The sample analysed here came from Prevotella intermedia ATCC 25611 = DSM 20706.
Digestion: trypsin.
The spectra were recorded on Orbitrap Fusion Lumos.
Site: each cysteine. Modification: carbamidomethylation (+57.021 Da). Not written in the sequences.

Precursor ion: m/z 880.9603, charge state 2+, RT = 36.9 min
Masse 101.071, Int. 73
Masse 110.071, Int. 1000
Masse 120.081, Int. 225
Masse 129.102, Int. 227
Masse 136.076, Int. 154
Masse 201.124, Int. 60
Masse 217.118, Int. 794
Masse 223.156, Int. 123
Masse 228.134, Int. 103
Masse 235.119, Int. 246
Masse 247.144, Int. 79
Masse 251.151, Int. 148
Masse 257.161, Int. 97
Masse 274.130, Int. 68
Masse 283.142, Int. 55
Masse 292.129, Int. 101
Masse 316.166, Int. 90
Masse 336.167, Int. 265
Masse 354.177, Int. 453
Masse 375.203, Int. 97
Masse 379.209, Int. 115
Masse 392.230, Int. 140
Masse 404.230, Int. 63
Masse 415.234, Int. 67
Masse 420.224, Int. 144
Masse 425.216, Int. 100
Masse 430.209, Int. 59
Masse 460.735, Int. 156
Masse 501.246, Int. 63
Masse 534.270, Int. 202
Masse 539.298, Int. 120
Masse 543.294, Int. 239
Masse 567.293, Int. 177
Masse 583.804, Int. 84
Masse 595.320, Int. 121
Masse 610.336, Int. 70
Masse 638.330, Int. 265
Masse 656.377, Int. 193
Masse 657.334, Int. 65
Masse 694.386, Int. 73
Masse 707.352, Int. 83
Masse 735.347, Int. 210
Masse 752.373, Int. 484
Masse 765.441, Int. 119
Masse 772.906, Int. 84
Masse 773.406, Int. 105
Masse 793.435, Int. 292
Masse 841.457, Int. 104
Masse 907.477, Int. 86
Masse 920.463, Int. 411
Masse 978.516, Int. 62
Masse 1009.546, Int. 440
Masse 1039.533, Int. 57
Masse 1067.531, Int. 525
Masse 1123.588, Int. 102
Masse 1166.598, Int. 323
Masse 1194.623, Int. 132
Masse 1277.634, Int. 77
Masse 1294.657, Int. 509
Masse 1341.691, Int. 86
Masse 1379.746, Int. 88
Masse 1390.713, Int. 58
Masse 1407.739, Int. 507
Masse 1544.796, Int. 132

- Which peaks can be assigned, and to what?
  217.12: y2 +PT, 354.18: y3 +H, 595.32: y5 +QI, 694.39: y6 +V, 841.46: y7 +F, 1009.55: y9 +PA, 1123.59: y10 +N, 1194.62: y11 +A, 1341.69: y12 +F, 257.16: b3 +KGA, 420.22: b4 +Y, 567.29: b5 +F, 638.33: b6 +A, 752.37: b7 +N, 425.22: b8 2+ +P, 920.46: b9 +A, 460.74: b9 2+, 1067.53: b10 +F, 534.27: b10 2+, 1166.60: b11 +V, 583.80: b11 2+, 1294.66: b12 +Q, 1407.74: b13 +I, 1544.80: b14 +H, 772.91: b14 2+, 336.17: y3-H2O, 735.35: b7-NH3, 1277.63: b12-NH3, 1390.71: b13-NH3, 392.23: a4, 539.30: a5, 610.34: a6, 1039.53: a10, 1379.75: a13, 223.16: int. IH-CO, 228.13: int. VQ, 235.12: int. HP, 247.14: int. FV, 251.15: int. IH, 283.14: int. ANP, 292.13: int. GAY, 316.17: int. PAF, 375.20: int. FVQ, 379.21: int. QIH, 415.23: int. PAFV, 430.21: int. FANP, 543.29: int. PAFVQ, 656.38: int. PAFVQI, 101.07: immonium Q, 110.07: immonium H, 120.08: immonium F, 136.08: immonium Y, 773.41: b14 2+ 13C

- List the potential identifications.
  KGAYFANPAFVQIHPT
Confidence in the match: 99%

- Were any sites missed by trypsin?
  Yes: after K1 (1 in all).

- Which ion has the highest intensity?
  That's immonium H at m/z 110.071, in other words the immonium ion of histidine.

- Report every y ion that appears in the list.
  y2, y3, y5, y6, y7, y9, y10, y11 and y12.

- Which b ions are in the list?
  b3, b4, b5, b6, b7, b8, b9, b10, b11, b12, b13 and b14.